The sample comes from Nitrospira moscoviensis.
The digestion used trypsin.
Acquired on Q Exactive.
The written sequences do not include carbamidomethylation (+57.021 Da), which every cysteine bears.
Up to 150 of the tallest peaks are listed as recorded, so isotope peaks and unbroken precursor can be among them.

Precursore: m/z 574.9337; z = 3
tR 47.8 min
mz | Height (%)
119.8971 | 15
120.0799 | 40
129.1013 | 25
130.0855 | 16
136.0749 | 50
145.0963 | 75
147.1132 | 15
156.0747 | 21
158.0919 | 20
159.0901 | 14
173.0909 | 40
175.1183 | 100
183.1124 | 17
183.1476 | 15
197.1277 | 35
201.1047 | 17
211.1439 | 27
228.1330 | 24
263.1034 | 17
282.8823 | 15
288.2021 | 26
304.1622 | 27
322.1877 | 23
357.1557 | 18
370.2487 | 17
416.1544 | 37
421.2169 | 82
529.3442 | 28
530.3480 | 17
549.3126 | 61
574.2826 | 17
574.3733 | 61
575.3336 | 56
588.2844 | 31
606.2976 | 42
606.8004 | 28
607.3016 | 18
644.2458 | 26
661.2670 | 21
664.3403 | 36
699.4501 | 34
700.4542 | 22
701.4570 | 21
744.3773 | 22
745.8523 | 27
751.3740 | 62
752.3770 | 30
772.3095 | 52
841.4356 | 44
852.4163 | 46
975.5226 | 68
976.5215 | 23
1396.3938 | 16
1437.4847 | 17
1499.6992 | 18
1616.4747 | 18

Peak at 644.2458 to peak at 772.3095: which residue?
The match is glutamine (Q): gap 128.0637, residue mass 128.0586.

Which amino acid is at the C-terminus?
R (arginine).

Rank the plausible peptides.
1. YDHPMQVTSDQVFR: 99%

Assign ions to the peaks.
175.1183 [y1], 751.3740 [y6], 549.3126 [y4], 772.3095 [b6], 136.0749 [Y immonium], 852.4163 [y7], 120.0799 [F immonium], 416.1544 [b3], 664.3403 [y5], 752.3770 [y6 isotope], 644.2458 [b5], 322.1877 [y2], 158.0919 [y1-NH3], 357.1557 [int. PMQ]

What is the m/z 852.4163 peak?
m/z 852.4163 corresponds to y7, i.e. the last 7 residues (TSDQVFR), charge 1+.